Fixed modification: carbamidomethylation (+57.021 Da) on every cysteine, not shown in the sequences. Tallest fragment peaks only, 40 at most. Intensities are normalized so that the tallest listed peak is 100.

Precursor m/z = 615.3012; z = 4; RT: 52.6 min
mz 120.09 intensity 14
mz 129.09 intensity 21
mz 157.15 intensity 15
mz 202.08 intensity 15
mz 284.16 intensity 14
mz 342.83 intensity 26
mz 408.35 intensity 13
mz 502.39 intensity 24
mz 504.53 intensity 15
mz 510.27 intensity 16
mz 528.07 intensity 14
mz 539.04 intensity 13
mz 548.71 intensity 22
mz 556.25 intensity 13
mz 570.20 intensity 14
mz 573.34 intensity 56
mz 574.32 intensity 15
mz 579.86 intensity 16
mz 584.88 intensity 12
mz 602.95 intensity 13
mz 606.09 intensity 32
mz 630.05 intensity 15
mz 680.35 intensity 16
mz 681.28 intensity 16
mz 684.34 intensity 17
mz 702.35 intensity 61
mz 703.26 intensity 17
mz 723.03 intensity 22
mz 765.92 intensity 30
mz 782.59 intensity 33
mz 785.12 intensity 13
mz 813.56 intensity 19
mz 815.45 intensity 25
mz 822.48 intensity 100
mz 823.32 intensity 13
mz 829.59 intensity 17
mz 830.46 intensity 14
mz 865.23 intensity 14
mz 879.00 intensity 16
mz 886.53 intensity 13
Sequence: LGACHYLAKPSNTDDIEAAFHK [confident, 99%]
Molecular formula: C108H164N30O34S | Theoretical neutral mass: 2457.1747 Da | Explained intensity: 58% | Cleavages seen: 6 of 21 | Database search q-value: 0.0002 | Observed mass: 2457.176 Da | Order not fixed by the main ion series: G2-A8, P10-E17, A19-F20, H21-K22
Peak annotations: y2 284.16 | y4 502.39 | y5 573.34 | y13 2+ 723.03 | y21 3+ 782.59 | b8 886.53 | y1-H2O 129.09 | b7 2+ or y7 2+ 408.35 | y15 3+ or b15 3+ 548.71 | b10 2+ or y5-NH3 556.25 | b6-H2O or y6-H2O 684.34 | y6 or b6 702.35 | b15-H2O 2+ or y15-H2O 2+ 813.56 | y7 or b7 815.45 | y15 2+ or b15 2+ 822.48 | y16 2+ or b16 2+ 879.00 | imm F 120.09 | y5 iso1 574.32

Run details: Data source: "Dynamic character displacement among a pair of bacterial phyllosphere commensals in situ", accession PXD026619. Species in the dataset: Rhizobium sp. Leaf68 and Sphingomonas sp. Leaf257. The protein sample was treated with trypsin for digestion. The measurements used Orbitrap Fusion as the mass spectrometer and HCD for fragmentation. Fragments were measured at unit resolution, so match them within 0.5 m/z.